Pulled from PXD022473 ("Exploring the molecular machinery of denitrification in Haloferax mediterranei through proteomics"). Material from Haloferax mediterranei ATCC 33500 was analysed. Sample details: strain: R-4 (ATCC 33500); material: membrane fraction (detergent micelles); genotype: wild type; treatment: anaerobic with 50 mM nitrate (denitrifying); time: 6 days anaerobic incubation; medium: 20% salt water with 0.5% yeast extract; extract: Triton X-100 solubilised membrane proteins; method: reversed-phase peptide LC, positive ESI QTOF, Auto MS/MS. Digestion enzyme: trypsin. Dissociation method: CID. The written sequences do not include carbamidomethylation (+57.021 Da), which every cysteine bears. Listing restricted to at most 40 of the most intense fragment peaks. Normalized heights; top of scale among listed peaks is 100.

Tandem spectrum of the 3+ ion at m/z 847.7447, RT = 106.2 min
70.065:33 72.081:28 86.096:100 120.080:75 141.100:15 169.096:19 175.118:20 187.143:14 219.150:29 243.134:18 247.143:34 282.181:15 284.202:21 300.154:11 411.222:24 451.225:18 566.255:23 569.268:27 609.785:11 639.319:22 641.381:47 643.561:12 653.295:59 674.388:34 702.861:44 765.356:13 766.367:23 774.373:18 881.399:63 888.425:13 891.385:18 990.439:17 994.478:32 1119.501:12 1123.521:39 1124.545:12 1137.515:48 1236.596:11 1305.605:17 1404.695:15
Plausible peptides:
* VFPMHYNTFPAIEIDISDFER | almost certain
Elemental formula: C118H169N27O34S; Error: +3.0 ppm; Bond coverage: 12 of 20; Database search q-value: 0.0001; Taxon: Haloferax mediterranei
Labelled peaks:
70.065 33 immonium P
72.081 28 immonium V
86.096 100 immonium L/I
120.080 75 immonium F
141.100 15 internal PA-CO
169.096 19 internal PA
175.118 20 y1
187.143 14 unassigned
219.150 29 a2
243.134 18 internal IE
247.143 34 b2
282.181 15 internal PAI
284.202 21 unassigned
300.154 11 unassigned
411.222 24 internal PAIE
451.225 18 y3
566.255 23 y4
569.268 27 b9(2+)
609.785 11 unassigned
639.319 22 unassigned
641.381 47 unassigned
643.561 12 unassigned
653.295 59 y5
674.388 34 unassigned
702.861 44 y12(2+)
765.356 13 b13-H2O(2+)
766.367 23 y6
774.373 18 b13(2+)
881.399 63 y7
888.425 13 b15(2+)
891.385 18 unassigned
990.439 17 b8
994.478 32 y8
1119.501 12 b9-H2O
1123.521 39 y9
1124.545 12 unassigned
1137.515 48 b9
1236.596 11 y10
1305.605 17 b11
1404.695 15 y12